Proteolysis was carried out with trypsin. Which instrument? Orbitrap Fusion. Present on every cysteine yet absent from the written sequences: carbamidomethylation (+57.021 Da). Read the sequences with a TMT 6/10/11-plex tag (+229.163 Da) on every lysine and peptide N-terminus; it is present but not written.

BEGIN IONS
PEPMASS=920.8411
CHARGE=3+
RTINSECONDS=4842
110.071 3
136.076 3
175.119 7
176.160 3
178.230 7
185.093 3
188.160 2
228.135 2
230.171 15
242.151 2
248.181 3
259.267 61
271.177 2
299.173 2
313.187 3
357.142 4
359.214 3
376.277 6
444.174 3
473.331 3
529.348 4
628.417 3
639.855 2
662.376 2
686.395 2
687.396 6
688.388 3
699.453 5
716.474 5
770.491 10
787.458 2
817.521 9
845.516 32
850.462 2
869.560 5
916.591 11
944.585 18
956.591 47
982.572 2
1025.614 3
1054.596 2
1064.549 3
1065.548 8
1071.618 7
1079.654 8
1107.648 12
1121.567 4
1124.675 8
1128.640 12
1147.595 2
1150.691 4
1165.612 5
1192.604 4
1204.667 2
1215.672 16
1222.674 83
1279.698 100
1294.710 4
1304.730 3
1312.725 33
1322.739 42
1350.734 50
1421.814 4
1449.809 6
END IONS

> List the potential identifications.
EKEVYDGAVPSGNSVAAVQLLR 90%

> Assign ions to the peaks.
y1 = 175.119, y4 = 529.348, y5 = 628.417, y6 = 699.453, y7 = 770.491, y8 = 869.560, y9 = 956.591, b1 = 359.214, b2 = 716.474, b3 = 845.516, b4 = 944.585, b5 = 1107.648, b6 = 1222.674, b7 = 1279.698, b8 = 1350.734, b9 = 1449.809, y2-NH3 = 271.177, y13-NH3 = 1294.710, b6-H2O = 1204.667, a3 = 817.521, a4 = 916.591, a5 = 1079.654, a8 = 1322.739, a9 = 1421.814, PS internal = 185.093, VQ internal = 228.135, QL internal = 242.151, AVQ internal = 299.173, Imm-Y = 136.076, intact tag = 230.171

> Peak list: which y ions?
y1, y4, y5, y6, y7, y8 and y9.

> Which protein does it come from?
Uncharacterized protein YyaL (yyaL, P37512), residues 536 to 557.

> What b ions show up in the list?
b1, b2, b3, b4, b5, b6, b7, b8 and b9.